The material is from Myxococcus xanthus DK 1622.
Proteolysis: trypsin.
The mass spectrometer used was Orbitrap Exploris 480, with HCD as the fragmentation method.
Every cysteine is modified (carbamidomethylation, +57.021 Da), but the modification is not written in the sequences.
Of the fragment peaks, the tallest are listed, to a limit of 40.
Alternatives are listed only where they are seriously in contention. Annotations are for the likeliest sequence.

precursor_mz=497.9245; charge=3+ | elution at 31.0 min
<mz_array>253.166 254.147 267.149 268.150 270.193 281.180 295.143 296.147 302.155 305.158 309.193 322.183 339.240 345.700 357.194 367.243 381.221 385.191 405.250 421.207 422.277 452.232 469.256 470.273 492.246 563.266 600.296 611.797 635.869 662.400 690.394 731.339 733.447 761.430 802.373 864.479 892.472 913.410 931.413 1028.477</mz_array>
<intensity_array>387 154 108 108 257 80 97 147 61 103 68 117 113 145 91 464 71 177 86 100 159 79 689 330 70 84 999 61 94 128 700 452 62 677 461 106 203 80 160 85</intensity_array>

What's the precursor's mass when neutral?
1490.752 Da, where the mass equals 3 times (m/z − 1.00728).

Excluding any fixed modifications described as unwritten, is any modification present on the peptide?
No, none.

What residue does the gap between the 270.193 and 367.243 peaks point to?
Difference 97.050, in line with proline (P) (residue mass 97.053).

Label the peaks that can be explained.
600.296 [y4]; 690.394 [b6]; 469.256 [y3]; 761.430 [b7]; 367.243 [b3]; 802.373 [y6]; 731.339 [y5]; 253.166 [b2-NH3]; 270.193 [b2]; 892.472 [b8]; 931.413 [y7]; 345.700 [b6++]; 662.400 [a6]; 322.183 [y2]; 267.149 [internal-FF-CO]; 864.479 [a8]; 305.158 [y2-NH3]; 421.207 [internal-PPPE]; 295.143 [internal-FF]; 1028.477 [y8]; 563.266 [y9++]; 281.180 [b5++]; 913.410 [y7-H2O]; 452.232 [y3-NH3]; 381.221 [b7++]; 492.246 [precursor-NH3+++]; 611.797 [y10++]

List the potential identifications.
  IRPPPEAMMFFR (confidence 99%)

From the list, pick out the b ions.
b2, b3, b5, b6, b7 and b8.

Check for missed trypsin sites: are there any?
None.